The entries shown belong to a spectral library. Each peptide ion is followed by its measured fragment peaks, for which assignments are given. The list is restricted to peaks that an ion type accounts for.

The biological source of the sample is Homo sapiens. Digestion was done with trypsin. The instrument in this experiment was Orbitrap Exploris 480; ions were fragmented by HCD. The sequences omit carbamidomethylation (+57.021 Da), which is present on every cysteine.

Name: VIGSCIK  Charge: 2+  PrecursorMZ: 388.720
  84.081[173] (imm(K-NH3))
  86.097[999] (imm(L/I))
  129.102[337] (y(1)-H2O)
  130.086[109] (y(1)-NH3)
  133.043[44] (imm(C(cam)))
  147.113[270] (y(1))
  185.165[557] (a(2))
  213.161[95] (b(2))
  260.198[117] (y(2))
  287.081[71] (internal-GSC-H2O)
  305.093[100] (internal-GSC)
  418.177[29] (internal-IGSC)
  420.230[38] (y(3))
  490.230[55] (y(4)-NH3)
  507.263[36] (y(4))
  546.273[32] (y(5)-H2O)
  564.282[672] (y(5))
  677.366[187] (y(6))
Probability: 0.99

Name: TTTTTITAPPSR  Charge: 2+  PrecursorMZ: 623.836
  158.093[131] (y(1)-NH3)
  175.122[410] (y(1))
  185.092[253] (b(2)-H2O)
  203.103[220] (b(2))
  215.139[55] (internal-TI)
  286.140[210] (b(3)-H2O)
  306.160[999] (y(6)-NH3++)
  387.189[111] (b(4)-H2O)
  439.233[101] (y(4)-NH3)
  456.258[698] (y(4))
  488.238[96] (b(5)-H2O)
  527.295[281] (y(5))
  601.315[58] (b(6)-H2O)
  628.343[895] (y(6))
  741.428[460] (y(7))
  842.475[405] (y(8))
  943.523[282] (y(9))
  985.521[80] (b(10))
  1044.566[283] (y(10))
Probability: 0.99

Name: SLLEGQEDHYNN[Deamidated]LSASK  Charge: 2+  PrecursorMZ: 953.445
  173.128[707] (a(2))
  201.124[999] (b(2))
  216.135[145] (y(2)-H2O)
  234.145[660] (y(2))
  243.134[285] (internal-LE)
  305.182[409] (y(3))
  314.208[476] (b(3))
  392.214[565] (y(4))
  415.256[72] (a(4))
  443.252[197] (b(4))
  505.298[360] (y(5))
  620.325[145] (y(6))
  628.335[73] (b(6))
  701.299[71] (b(12)++)
  723.811[77] (y(13)-NH3++)
  732.324[575] (y(13)++)
  734.368[356] (y(7))
  757.371[73] (b(7))
  787.839[197] (y(14)-H2O++)
  796.845[522] (y(14)++)
  844.384[94] (y(15)-H2O++)
  844.879[128] (y(15)-NH3++)
  853.387[870] (y(15)++)
  872.394[69] (b(8))
  897.432[363] (y(8))
  944.440[494] (precursor-H2O++)
  944.938[704] (precursor-NH3++)
  981.467[105] (a(9))
  1009.458[274] (b(9))
  1034.489[480] (y(9))
  1149.517[396] (y(10))
  1172.526[189] (b(10))
  1260.560[87] (y(11)-H2O)
  1278.559[442] (y(11))
  1286.559[106] (b(11))
  1389.596[107] (y(12)-NH3)
  1401.594[456] (b(12))
  1406.622[138] (y(12))
  1445.633[92] (y(13)-H2O)
  1446.610[157] (y(13)-NH3)
  1463.642[847] (y(13))
  1514.676[308] (b(13))
  1574.686[141] (y(14)-H2O)
  1575.660[131] (y(14)-NH3)
  1583.697[147] (b(14)-H2O)
  1592.684[519] (y(14))
  1601.707[146] (b(14))
  1654.746[123] (b(15)-H2O)
  1655.710[104] (b(15)-NH3)
  1672.754[200] (b(15))
  1741.755[66] (b(16)-H2O)
  1759.784[111] (b(16))
Probability: 0.99

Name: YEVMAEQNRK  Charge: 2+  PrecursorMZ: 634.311
  136.076[483] (imm(Y))
  147.113[32] (y(1))
  201.124[35] (internal-EV-CO)
  203.122[76] (internal-VM-CO)
  229.119[31] (internal-EV)
  231.117[46] (internal-VM)
  265.119[539] (a(2))
  293.114[999] (b(2))
  303.213[19] (y(2))
  373.203[40] (y(6)++)
  392.183[303] (b(3))
  438.722[133] (y(7)++)
  488.257[288] (y(8)++)
  523.224[24] (b(4))
  528.291[16] (y(4)-NH3)
  543.774[39] (y(9)-H2O++)
  545.317[142] (y(4))
  552.779[86] (y(9)++)
  625.311[24] (precursor-H2O++)
  625.803[47] (precursor-NH3++)
  626.305[49] (precursor-NH3++ M+1)
  657.334[25] (y(5)-NH3)
  674.360[249] (y(5))
  727.383[17] (y(6)-H2O)
  728.369[53] (y(6)-NH3)
  745.397[602] (y(6))
  858.430[18] (y(7)-H2O)
  859.412[54] (y(7)-NH3)
  876.437[688] (y(7))
  958.484[42] (y(8)-NH3)
  975.506[535] (y(8))
  1087.531[18] (y(9)-NH3)
  1104.550[76] (y(9))
Probability: 0.99

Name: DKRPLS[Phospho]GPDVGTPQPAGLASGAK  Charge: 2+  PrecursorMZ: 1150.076
  362.204[19] (y(4))
  400.231[38] (b(3))
  433.241[18] (y(5))
  603.344[16] (y(7))
  610.370[12] (b(5))
  679.391[36] (b(6)-H3PO4)
  771.438[57] (y(9))
  948.489[33] (b(9)-H3PO4)
  979.531[12] (y(11)-NH3)
  996.548[53] (y(11))
  1028.040[20] (b(22)-H3PO4++)
  1043.581[83] (y(22)-H3PO4++)
  1046.469[22] (b(9))
  1101.089[999] (precursor-H3PO4++)
  1141.070[57] (precursor-H2O++)
  1154.615[27] (y(13))
  1205.629[16] (b(12)-H3PO4)
  1253.686[53] (y(14))
  1285.598[10] (b(12)-H2O)
  1430.746[26] (b(14)-H3PO4)
  1522.795[30] (y(17))
  1528.717[19] (b(14))
  1801.951[15] (y(20)-H3PO4)
  1899.917[14] (y(20))
Probability: 0.98